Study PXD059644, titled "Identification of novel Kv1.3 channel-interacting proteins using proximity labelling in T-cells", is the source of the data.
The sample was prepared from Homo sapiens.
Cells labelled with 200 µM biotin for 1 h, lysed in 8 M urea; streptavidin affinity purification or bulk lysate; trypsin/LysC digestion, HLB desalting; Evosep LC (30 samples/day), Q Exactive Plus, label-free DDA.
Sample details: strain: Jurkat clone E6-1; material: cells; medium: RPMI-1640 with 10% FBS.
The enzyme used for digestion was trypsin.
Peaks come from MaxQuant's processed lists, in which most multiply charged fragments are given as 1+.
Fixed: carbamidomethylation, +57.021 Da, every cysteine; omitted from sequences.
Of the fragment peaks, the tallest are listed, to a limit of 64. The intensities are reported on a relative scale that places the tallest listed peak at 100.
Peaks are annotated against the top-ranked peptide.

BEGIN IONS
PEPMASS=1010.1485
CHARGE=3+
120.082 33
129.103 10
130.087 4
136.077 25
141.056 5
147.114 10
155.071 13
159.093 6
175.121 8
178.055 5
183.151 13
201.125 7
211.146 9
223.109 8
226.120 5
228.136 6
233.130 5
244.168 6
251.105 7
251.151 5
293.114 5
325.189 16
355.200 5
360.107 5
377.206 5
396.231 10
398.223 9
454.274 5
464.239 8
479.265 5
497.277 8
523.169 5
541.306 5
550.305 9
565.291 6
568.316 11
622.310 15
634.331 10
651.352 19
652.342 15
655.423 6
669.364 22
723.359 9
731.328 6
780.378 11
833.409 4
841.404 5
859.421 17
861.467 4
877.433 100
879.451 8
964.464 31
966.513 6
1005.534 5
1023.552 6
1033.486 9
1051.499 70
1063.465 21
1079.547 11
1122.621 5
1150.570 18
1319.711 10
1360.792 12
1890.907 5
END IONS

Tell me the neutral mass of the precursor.
Taking the proton mass 1.00728 off the m/z and then multiplying by 3 gives 3027.424 Da.

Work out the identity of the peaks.
147.114 y1, 377.206 y3, 464.239 y4, 565.291 y5, 622.310 y6, 723.359 y7, 780.378 y8, 877.433 y9, 964.464 y10, 1051.499 y11, 1150.570 y12, 211.146 b2, 325.189 b3, 396.231 b4, 497.277 b5, 568.316 b6, 669.364 b7, 1023.552 b11, 1122.621 b12, 129.103 y1-H2O, 130.087 y1-NH3, 859.421 y9-H2O, 1033.486 y11-H2O, 479.265 b5-H2O, 550.305 b6-H2O, 651.352 b7-H2O, 652.342 b7-NH3, 1005.534 b11-H2O, 183.151 a2, 201.125 int(LS), 223.109 int(SY-CO), 228.136 int(LN), 251.105 int(SY), 293.114 int(YE), 355.200 int(PLSG), 360.107 int(EDD), 523.169 int(YEDD), 541.306 int(PLSGVS), 120.082 Imm-F, 136.077 Imm-Y

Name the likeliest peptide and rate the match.
1) PLNATATPLSGVSYEDDFVSSPGTGTSTEK: 99%